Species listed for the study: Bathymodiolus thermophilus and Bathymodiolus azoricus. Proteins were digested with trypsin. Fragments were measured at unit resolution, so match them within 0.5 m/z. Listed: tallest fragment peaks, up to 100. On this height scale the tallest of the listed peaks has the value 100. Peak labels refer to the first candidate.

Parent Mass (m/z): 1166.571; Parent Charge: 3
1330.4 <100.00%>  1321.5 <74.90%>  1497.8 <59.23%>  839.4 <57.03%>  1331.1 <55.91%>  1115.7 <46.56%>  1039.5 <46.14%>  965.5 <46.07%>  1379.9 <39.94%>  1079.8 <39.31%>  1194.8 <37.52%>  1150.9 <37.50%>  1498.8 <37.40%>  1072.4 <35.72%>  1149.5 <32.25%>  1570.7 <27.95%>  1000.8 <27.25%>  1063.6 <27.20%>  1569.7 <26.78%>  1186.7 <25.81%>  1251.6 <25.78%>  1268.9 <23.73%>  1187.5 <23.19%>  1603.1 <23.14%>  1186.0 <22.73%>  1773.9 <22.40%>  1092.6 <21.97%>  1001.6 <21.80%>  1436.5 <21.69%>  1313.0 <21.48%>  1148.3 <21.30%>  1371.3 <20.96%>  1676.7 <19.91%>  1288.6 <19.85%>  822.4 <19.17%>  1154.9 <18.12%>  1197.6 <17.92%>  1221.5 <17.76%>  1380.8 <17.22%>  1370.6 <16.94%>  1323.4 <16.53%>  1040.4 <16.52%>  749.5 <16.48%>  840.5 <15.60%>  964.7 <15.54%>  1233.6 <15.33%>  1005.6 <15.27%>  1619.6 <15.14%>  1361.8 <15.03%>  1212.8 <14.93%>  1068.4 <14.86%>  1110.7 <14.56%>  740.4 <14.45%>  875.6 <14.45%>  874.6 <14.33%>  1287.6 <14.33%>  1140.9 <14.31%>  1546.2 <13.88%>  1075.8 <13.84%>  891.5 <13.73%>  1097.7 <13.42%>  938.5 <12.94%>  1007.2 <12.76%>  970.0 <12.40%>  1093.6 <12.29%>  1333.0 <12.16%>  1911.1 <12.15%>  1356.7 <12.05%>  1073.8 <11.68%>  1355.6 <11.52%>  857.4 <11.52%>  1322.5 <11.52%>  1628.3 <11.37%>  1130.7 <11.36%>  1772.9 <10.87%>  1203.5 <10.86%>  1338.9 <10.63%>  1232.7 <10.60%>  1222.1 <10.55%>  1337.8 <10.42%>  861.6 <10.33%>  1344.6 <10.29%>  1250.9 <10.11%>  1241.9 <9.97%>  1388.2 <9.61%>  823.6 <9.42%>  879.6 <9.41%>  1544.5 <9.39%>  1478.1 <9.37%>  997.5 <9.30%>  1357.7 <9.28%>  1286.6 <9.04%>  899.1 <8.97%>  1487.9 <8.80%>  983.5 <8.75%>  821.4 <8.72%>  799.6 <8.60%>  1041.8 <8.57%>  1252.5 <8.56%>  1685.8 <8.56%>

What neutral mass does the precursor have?
The neutral mass is 3496.691 Da, from (m/z − 1.00728) × 3.

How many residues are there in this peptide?
Residue count: 33.

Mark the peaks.
y8 at 938.5 | y9 +T at 1039.5 | y10 +F at 1186.7 | y11 +T at 1287.6 | y13 +PL at 1497.8 | y13 2+ at 749.5 | y19 2+ at 1072.4 | y20 2+ +S at 1115.7 | y21 2+ +A at 1150.9 | y22 2+ +S at 1194.8 | y26 2+ at 1379.9 | y27 2+ +L at 1436.5 | y31 2+ at 1628.3 | b7 at 740.4 | b10 +VGT at 997.5 | b11 +L at 1110.7 | b12 +S at 1197.6 | b14 +AS at 1355.6 | b16 +DV at 1569.7 | b11-H2O at 1092.6 | b8-H2O or y7-H2O at 821.4 | b8-NH3 or y7-NH3 at 822.4 | y7 or b8 at 839.4 | y25 2+ or b26 2+ at 1330.4 | y9 isotope at 1040.4 | y10 isotope at 1187.5 | b14 isotope at 1356.7 | y13 isotope at 1498.8 | b16 isotope at 1570.7

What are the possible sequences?
DQPANTLVGTLSASDVDTNTPLTFTVNDTTNFK
Confidence: very high, 99%

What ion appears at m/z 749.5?
For m/z 749.5, the assignment is y13 2+: the last 13 residues (PLTFTVNDTTNFK), charge 2+.

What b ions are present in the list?
b7, b10, b11, b12, b14 and b16.